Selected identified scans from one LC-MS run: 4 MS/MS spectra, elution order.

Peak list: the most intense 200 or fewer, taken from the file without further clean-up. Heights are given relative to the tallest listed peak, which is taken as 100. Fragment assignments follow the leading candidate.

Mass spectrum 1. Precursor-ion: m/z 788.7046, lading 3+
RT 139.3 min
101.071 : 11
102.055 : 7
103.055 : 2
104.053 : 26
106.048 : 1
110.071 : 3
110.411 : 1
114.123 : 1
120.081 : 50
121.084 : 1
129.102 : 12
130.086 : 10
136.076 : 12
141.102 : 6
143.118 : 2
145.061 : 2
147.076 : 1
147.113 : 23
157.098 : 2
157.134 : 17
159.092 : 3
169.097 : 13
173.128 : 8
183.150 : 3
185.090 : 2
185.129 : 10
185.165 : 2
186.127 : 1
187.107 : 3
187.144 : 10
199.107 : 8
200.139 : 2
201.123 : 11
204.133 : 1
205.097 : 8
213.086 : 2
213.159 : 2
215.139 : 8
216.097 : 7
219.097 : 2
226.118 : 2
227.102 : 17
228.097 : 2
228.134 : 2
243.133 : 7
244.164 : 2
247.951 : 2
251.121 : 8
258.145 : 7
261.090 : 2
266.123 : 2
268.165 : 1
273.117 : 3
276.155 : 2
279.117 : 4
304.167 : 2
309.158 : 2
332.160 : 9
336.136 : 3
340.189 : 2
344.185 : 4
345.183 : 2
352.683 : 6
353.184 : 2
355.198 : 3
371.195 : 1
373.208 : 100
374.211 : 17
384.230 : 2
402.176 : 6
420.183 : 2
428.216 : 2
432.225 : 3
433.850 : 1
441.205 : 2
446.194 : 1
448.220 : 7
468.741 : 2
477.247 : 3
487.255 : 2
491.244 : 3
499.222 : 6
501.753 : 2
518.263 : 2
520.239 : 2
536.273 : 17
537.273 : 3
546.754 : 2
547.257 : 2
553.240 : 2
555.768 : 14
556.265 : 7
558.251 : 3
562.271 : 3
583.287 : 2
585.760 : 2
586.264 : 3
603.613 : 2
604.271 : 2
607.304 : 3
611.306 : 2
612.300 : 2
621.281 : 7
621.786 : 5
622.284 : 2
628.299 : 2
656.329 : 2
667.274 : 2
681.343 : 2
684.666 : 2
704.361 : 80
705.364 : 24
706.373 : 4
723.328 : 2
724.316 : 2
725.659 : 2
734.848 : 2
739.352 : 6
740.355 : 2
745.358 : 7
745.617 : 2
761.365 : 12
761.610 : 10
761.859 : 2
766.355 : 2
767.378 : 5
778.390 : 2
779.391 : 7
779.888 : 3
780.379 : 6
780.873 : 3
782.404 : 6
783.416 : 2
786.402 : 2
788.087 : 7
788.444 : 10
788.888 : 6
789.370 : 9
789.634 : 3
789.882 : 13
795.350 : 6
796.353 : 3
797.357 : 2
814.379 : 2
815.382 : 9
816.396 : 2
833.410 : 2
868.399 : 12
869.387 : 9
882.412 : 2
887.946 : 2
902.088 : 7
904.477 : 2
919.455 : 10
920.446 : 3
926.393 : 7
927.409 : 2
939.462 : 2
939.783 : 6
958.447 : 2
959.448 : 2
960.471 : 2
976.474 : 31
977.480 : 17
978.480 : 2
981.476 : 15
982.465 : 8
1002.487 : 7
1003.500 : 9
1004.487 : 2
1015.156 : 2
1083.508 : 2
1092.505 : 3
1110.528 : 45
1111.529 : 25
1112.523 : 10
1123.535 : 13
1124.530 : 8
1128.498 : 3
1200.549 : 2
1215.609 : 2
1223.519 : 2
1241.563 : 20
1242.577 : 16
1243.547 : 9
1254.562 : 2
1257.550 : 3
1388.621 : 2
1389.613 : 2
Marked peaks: 147.113: y1 +K; 276.155: y2 +E; 373.208: y3 +P; 187.107: y3++; 536.273: y4 +Y; 607.304: y5 +A; 704.361: y6 +P; 352.683: y6++; 919.455: y8 +SQ; 976.474: y9 +G; 1123.535: y10 +F; 562.271: y10++; 1254.562: y11 +M; 185.129: b2 +AL; 611.306: b6; 739.352: b7 +Q; 868.399: b8 +E; 981.476: b9 +L; 491.244: b9++; 1110.528: b10 +E; 555.768: b10++; 1241.563: b11 +M; 621.281: b11++; 1388.621: b12 +F; 723.328: b13++ +G; 129.102: y1-H2O; 130.086: y1-NH3; 258.145: y2-H2O; 355.198: y3-H2O; 518.263: y4-H2O; 815.382: y7-NH3; 958.447: y9-H2O; 959.448: y9-NH3; 1092.505: b10-H2O; 546.754: b10-H2O++; 157.134: a2; 141.102: internal PA-CO; 145.061: internal GS; 169.097: internal PA; 199.107: internal PE-CO; 205.097: internal FG; 215.139: internal EL-CO; 216.097: internal SQ; 226.118: internal QP; 227.102: internal PE; 243.133: internal EL; 251.121: internal MF-CO; 261.090: internal EM; 266.123: internal HQ; 273.117: internal GSQ; 279.117: internal MF; 332.160: internal PAY; 336.136: internal MFG; 353.184: internal QEL-H2O; 371.195: internal QEL; 558.251: internal PAYPE; 101.071: immonium Q; 102.055: immonium E; 104.053: immonium M; 110.071: immonium H; 120.081: immonium F; 136.076: immonium Y; 121.084: immonium F 13C; 374.211: y3 13C; 537.273: y4 13C; 547.257: b10-H2O++ 13C; 621.786: b11++ 13C; 622.284: b11++ 13C2; 705.364: y6 13C; 706.373: y6 13C2; 740.355: b7 13C; 977.480: y9 13C; 978.480: y9 13C2; 1111.529: b10 13C; 1112.523: b10 13C2; 1124.530: y10 13C; 1242.577: b11 13C; 1389.613: b12 13C
ID: ALMGTHQELEMFGSQPAYPEK
Confidence in the match: very high
Calculated monoisotopic mass: 2363.0926 Da | Protein match: Pleckstrin homology domain-containing family A member 6 (PLEKHA6, Q9Y2H5) | Position in protein: 564-584 | Organism: Homo sapiens | Neutral mass: 2363.092 Da

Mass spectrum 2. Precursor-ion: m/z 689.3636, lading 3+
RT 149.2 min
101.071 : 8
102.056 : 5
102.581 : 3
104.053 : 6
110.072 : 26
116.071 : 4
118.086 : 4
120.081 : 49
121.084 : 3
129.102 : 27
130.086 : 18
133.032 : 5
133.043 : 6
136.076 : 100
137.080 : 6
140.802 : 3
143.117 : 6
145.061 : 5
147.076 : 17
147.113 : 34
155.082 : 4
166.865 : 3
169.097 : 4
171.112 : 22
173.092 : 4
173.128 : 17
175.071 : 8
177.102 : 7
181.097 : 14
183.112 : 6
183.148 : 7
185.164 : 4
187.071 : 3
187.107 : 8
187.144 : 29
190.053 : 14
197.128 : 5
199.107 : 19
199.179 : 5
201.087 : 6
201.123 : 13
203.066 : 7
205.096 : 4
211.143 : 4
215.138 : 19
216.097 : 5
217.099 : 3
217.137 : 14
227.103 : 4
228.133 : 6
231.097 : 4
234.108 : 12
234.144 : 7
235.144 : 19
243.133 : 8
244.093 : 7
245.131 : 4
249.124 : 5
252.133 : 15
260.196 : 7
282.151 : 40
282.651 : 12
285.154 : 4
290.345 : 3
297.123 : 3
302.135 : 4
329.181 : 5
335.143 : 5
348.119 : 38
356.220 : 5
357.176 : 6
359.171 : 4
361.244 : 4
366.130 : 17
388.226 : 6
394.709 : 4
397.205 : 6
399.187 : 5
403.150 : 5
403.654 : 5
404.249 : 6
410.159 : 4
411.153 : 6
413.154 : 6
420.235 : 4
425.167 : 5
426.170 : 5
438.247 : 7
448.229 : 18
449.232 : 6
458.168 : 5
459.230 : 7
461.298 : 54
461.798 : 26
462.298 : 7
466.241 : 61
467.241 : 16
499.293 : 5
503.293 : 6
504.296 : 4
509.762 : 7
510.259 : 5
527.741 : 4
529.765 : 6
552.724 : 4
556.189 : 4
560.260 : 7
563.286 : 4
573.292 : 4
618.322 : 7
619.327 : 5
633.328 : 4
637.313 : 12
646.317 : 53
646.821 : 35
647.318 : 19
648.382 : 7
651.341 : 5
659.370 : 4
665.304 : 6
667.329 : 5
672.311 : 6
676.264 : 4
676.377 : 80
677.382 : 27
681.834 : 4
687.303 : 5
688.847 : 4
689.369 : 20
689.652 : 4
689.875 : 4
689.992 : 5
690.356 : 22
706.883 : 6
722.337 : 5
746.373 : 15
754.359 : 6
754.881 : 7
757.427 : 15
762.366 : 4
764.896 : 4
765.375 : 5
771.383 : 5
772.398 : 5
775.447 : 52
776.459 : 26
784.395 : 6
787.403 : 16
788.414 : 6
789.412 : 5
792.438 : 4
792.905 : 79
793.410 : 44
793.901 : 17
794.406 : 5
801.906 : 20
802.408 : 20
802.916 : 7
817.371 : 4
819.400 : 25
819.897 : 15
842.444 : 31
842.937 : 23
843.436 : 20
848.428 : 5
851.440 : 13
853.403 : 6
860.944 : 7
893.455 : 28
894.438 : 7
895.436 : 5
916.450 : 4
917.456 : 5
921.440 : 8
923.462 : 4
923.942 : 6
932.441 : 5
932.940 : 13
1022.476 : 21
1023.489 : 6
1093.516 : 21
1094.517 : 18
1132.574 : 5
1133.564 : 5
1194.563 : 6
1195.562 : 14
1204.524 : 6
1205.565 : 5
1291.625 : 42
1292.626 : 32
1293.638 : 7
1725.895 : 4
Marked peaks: 147.076: y2 +GA; 234.108: y3 +S; 503.293: y5 +RI; 618.322: y6 +D; 746.373: y7 +Q; 893.455: y8 +F; 1093.516: y10 +AE; 1194.563: y11 +T; 1291.625: y12 +P; 646.317: y12++; 466.241: b5; 282.151: b6++ +P; 676.377: b7 +I; 775.447: b8 +V; 388.226: b8++; 216.097: y3-H2O; 329.181: y4-H2O; 637.313: y12-H2O++; 335.143: b4-H2O; 448.229: b5-H2O; 757.427: b8-H2O; 851.440: b16-H2O++; 438.247: a5; 648.382: a7; 302.135: internal TAE; 399.187: internal PTAE; 101.071: immonium Q; 102.056: immonium E; 110.072: immonium H; 120.081: immonium F; 121.084: immonium F 13C; 282.651: b6++ 13C; 449.232: b5-H2O 13C; 467.241: b5 13C; 619.327: y6 13C; 646.821: y12++ 13C; 647.318: y12++ 13C2; 677.382: b7 13C; 1094.517: y10 13C; 1292.626: y12 13C; 1293.638: y12 13C2
ID: HGGTIPIVPTAEFQDRISGA
Confidence in the match: very high
Calculated monoisotopic mass: 2065.0593 Da | Protein match: Glutamate dehydrogenase 1, mitochondrial (GLUD1, P00367) | Position in protein: 481-500 | Organism: Homo sapiens | Neutral mass: 2065.069 Da

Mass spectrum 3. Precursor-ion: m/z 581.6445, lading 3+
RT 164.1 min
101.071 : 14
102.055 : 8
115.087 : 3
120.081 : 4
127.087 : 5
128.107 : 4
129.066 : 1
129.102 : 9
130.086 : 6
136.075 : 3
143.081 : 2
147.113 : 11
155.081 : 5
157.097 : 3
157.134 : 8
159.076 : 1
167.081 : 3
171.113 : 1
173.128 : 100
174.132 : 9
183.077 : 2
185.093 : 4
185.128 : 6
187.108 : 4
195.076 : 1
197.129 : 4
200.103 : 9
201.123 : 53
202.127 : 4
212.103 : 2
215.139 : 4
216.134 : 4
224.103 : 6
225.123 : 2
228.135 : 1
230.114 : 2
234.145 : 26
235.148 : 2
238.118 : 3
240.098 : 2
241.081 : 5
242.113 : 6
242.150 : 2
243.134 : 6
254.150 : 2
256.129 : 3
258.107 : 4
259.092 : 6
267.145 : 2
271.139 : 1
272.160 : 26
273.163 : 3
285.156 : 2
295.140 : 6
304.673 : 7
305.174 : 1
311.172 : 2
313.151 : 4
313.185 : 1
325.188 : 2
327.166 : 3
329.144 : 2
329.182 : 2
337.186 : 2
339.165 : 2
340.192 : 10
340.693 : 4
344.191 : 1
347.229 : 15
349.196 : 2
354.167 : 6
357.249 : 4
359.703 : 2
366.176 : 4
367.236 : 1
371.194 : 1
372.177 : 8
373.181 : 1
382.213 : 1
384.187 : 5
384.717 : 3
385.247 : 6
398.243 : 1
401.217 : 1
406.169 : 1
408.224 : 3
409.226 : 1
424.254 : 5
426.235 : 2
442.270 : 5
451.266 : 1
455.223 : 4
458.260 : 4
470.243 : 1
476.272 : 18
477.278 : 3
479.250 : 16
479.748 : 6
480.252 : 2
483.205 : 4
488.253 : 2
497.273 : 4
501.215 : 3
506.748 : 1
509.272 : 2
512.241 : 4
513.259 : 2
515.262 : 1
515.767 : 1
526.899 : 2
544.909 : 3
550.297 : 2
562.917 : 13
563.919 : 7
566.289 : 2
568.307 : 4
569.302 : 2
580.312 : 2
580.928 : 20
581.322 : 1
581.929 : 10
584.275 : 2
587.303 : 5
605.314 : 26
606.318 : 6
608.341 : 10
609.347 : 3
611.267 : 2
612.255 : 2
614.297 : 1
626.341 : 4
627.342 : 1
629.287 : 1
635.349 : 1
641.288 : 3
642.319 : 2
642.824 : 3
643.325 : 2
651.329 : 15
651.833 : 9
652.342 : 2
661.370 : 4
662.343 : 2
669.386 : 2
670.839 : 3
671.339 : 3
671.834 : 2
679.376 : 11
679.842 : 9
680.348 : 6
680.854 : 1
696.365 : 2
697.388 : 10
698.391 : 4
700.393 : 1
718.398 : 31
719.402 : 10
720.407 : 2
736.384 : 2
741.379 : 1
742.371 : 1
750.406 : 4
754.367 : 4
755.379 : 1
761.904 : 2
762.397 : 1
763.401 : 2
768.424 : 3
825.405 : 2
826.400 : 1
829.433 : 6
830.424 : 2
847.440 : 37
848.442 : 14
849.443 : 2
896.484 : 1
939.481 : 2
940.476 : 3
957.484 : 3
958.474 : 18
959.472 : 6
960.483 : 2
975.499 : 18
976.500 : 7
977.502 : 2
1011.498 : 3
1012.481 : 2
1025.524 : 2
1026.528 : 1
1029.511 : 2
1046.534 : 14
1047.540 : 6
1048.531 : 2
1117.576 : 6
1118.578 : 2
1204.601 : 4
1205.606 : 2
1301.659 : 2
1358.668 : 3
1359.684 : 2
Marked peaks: 147.113: y1 +K; 234.145: y2 +S; 347.229: y3 +L; 476.272: y4 +E; 605.314: y5 +E; 718.398: y6 +L; 359.703: y6++; 847.440: y7 +E; 975.499: y8 +Q; 488.253: y8++; 1046.534: y9 +A; 1117.576: y10 +A; 1204.601: y11 +S; 1301.659: y12 +P; 651.329: y12++; 1358.668: y13 +G; 679.842: y13++; 736.384: y14++ +L; 201.123: b2 +TV; 272.160: b3 +A; 385.247: b4 +L; 442.270: b5 +G; 697.388: b8 +PSA; 768.424: b9 +A; 896.484: b10 +Q; 1025.524: b11 +E; 129.102: y1-H2O; 130.086: y1-NH3; 216.134: y2-H2O; 458.260: y4-H2O; 587.303: y5-H2O; 700.393: y6-H2O; 829.433: y7-H2O; 957.484: y8-H2O; 958.474: y8-NH3; 479.250: y8-H2O++; 1029.511: y9-NH3; 515.262: y9-NH3++; 642.824: y12-NH3++; 670.839: y13-H2O++; 254.150: b3-H2O; 367.236: b4-H2O; 424.254: b5-H2O; 608.341: b7-H2O; 679.376: b8-H2O; 173.128: a2; 357.249: a4; 115.087: internal AA-CO; 127.087: internal GP-CO; 143.081: internal AA; 155.081: internal GP; 157.097: internal PS-CO; 157.134: internal AL-CO; 159.076: internal SA; 167.081: internal PS-H2O; 171.113: internal VA; 185.093: internal PS; 185.128: internal AL; 200.103: internal AQ; 212.103: internal SAA-H2O; 215.139: internal EL-CO; 224.103: internal GPS-H2O; 225.123: internal EL-H2O; 230.114: internal SAA; 238.118: internal PSA-H2O; 240.098: internal QE-H2O; 241.081: internal EE-H2O; 242.113: internal GPS; 242.150: internal ALG; 243.134: internal EL; 256.129: internal PSA; 258.107: internal QE; 259.092: internal EE; 271.139: internal AAQ; 313.151: internal GPSA; 327.166: internal PSAA; 329.144: internal AQE; 354.167: internal ELE-H2O; 371.194: internal QEL; 372.177: internal ELE; 455.223: internal PSAAQ; 501.215: internal ELEE; 101.071: immonium Q; 102.055: immonium E; 174.132: a2 13C; 202.127: b2 13C; 235.148: y2 13C; 273.163: b3 13C; 373.181: internal ELE 13C; 477.278: y4 13C; 479.748: y8-H2O++ 13C; 480.252: y8-H2O++ 13C2; 515.767: y9-NH3++ 13C; 606.318: y5 13C; 609.347: b7-H2O 13C; 643.325: y12-NH3++ 13C; 651.833: y12++ 13C; 671.339: y13-H2O++ 13C; 680.348: y13++ 13C; 680.854: y13++ 13C2; 698.391: b8 13C; 719.402: y6 13C; 720.407: y6 13C2; 848.442: y7 13C; 849.443: y7 13C2; 959.472: y8-NH3 13C; 960.483: y8-NH3 13C2; 976.500: y8 13C; 977.502: y8 13C2; 1026.528: b11 13C; 1047.540: y9 13C; 1118.578: y10 13C; 1205.606: y11 13C
ID: TVALGPSAAQELEELSK
Confidence in the match: very high
Calculated monoisotopic mass: 1741.9098 Da | Protein match: Calcium-activated chloride channel regulator 1 (CLCA1, A8K7I4) | Position in protein: 434-450 | Organism: Homo sapiens | Neutral mass: 1741.912 Da

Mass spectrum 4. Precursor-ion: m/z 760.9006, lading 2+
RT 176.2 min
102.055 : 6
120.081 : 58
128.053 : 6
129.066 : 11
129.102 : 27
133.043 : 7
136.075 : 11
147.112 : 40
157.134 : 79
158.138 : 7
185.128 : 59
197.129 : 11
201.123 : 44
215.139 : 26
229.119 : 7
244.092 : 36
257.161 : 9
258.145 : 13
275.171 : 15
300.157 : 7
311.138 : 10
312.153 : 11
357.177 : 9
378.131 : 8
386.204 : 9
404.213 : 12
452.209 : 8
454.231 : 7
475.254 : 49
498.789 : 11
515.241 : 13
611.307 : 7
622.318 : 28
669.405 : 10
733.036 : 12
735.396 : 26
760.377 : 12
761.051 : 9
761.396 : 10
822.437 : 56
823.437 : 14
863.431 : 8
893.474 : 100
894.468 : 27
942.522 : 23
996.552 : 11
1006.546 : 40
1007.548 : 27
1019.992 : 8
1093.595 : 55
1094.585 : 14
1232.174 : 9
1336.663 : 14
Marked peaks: 147.112: y1 +K; 275.171: y2 +Q; 404.213: y3 +E; 475.254: y4 +A; 622.318: y5 +F; 735.396: y6 +L; 822.437: y7 +S; 893.474: y8 +A; 1006.546: y9 +L; 1093.595: y10 +S; 1336.663: y12 +DQ; 185.128: b2 +AL; 300.157: b3 +D; 515.241: b5 +QS; 129.102: y1-H2O; 257.161: y2-H2O; 258.145: y2-NH3; 386.204: y3-H2O; 611.307: b6-NH3; 157.134: a2; 201.123: internal SL; 229.119: internal LD; 244.092: internal DQ; 357.177: internal LDQ; 102.055: immonium E; 120.081: immonium F; 158.138: a2 13C; 823.437: y7 13C; 1007.548: y9 13C
ID: ALDQSLASLFAEQK
Confidence in the match: very high
Calculated monoisotopic mass: 1519.7882 Da | Protein match: Myb-binding protein 1A (MYBBP1A, Q9BQG0) | Position in protein: 788-801 | Organism: Homo sapiens | Neutral mass: 1519.787 Da

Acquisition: This one is from Homo sapiens. Sample details: material: colorectal tissue, microdissected cells (FFPE); clinical group: adenoma. Fragmentation technique: HCD.